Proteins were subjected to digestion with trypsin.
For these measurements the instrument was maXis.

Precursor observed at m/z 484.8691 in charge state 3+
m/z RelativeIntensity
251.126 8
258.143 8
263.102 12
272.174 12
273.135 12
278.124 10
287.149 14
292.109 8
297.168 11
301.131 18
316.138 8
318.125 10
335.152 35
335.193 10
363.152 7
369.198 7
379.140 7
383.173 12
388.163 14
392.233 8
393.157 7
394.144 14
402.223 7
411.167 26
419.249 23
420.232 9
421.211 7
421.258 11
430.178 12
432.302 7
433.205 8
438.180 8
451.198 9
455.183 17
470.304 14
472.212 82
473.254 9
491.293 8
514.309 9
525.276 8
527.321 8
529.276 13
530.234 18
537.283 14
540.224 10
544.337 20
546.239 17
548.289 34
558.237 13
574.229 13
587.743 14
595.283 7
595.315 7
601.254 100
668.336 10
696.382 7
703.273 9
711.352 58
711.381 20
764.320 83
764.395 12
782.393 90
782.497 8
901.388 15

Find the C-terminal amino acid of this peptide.
Arginine (R).

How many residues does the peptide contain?
11 residues.

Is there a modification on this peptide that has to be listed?
Yes, namely carbamidomethylation on C10.

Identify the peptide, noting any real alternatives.
MFDASHYEHC(cam)R 0.99

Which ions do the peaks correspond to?
y2 at 335.152 | y3 at 472.212 | y4 at 601.254 | y4^2+ at 301.131 | y5 at 764.320 | y6 at 901.388 | y6^2+ at 451.198 | y8^2+ at 530.234 | y9^2+ at 587.743 | b3 at 394.144 | y2-17 at 318.125 | y3-17 at 455.183 | a2 at 251.126 | internal SHY at 388.163 | internal DASH at 411.167 | internal HYE at 430.178
Likely also present: GKAYEMLR (2+, m/z 484.26): y3 at 419.249 | y4 at 548.289 | y5 at 711.352 | y6 at 782.393